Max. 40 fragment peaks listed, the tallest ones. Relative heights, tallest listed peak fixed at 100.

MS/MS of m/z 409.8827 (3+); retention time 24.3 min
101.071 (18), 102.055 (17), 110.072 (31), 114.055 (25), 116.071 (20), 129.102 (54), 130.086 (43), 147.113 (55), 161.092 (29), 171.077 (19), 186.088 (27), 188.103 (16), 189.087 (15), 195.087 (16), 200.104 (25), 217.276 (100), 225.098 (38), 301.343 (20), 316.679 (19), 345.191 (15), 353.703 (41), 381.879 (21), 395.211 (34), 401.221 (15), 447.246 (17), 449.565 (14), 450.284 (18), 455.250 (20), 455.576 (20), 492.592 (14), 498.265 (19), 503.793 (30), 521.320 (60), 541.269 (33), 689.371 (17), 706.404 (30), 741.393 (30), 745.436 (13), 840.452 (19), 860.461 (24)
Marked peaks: 101.071: Imm-Q, 102.055: Imm-E, 110.072: Imm-H, 129.102: y1-H2O, 130.086: y1-NH3, 147.113: y1, 161.092: a2, 171.077: b2-H2O, 189.087: b2, 541.269: y5, 741.393: y7, 840.452: y8
Rank 1: TSAQVSLAEGHK
Certainty: 90%
Mass error: +0.6 ppm | Share of listed intensity explained: 33% | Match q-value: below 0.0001 | Protein's organism: Mus musculus | Neutral mass: 1226.626 Da | Order taken from the database: T1-S2, A3-Q4, S6-L7, A8-H11

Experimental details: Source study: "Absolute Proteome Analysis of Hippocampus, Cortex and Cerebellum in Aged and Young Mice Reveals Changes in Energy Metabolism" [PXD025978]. The sample analysed here came from Mus musculus. Experimental condition: strain: C57BL/10J; extract: SDS lysate, MED FASP LysC and trypsin digest. Enzymatic digestion was performed using trypsin. The peptide ions were fragmented by HCD; the mass spectrometer was Q Exactive HF.